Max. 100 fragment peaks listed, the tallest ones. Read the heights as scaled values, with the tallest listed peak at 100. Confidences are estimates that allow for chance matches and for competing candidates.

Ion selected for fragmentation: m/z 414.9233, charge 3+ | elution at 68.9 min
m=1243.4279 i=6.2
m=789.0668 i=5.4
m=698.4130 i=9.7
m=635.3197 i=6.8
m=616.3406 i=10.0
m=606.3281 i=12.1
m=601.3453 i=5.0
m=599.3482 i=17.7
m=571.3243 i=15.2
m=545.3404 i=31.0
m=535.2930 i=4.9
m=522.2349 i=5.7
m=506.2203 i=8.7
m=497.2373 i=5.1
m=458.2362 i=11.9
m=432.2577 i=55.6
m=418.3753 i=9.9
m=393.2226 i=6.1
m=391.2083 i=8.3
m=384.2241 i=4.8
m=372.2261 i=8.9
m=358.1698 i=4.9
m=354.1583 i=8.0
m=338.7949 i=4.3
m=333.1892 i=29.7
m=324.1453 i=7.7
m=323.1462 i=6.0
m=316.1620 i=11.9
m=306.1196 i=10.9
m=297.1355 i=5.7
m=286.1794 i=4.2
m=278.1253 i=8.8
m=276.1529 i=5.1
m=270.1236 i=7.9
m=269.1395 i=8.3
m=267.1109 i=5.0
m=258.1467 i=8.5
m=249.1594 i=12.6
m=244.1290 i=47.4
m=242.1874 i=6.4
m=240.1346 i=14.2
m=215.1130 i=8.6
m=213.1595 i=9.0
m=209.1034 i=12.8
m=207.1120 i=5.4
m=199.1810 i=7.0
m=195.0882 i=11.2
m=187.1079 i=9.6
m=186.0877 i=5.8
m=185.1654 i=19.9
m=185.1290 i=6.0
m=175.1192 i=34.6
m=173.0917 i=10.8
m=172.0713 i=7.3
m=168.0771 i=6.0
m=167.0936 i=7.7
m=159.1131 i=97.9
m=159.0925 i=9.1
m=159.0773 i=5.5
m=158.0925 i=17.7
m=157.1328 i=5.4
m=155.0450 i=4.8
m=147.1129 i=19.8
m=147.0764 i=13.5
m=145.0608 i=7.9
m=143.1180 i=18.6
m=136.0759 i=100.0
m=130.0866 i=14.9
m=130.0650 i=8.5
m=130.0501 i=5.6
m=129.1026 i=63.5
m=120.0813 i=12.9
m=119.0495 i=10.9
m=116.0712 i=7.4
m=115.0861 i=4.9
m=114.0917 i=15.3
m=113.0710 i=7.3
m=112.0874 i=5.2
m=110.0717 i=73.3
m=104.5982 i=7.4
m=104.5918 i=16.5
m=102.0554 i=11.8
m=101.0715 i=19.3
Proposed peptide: LKATGQVLVTGR - very high, 99%
Mass error: +2.0 ppm
Protein match: Phosphoenolpyruvate synthase (ppsA, A0ABR4RGW5)
Location: 348-359
Observed mass: 1241.748 Da
Stretches of unproven order: L1-K2, A3-Q6, T10-G11
Interpreted peaks: immonium Q (101.07), immonium R-NH3 (112.09), y1-NH3+ (158.09), y1+ (175.12), y2-NH3+ (215.11), b2+ (242.19), y3-NH3+ (316.16), y3+ (333.19), y4+ (432.26), y5+ (545.34), b6+ (599.35), b7+ (698.41)

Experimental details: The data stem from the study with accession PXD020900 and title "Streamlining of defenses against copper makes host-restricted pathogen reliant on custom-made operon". Sample origin: Bordetella bronchiseptica. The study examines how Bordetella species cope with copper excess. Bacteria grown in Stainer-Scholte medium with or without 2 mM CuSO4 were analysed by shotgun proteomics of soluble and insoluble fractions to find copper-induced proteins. Sample conditions: material: cells; medium: Stainer-Scholte medium. Proteins were digested with trypsin. The measurements were made on Q Exactive.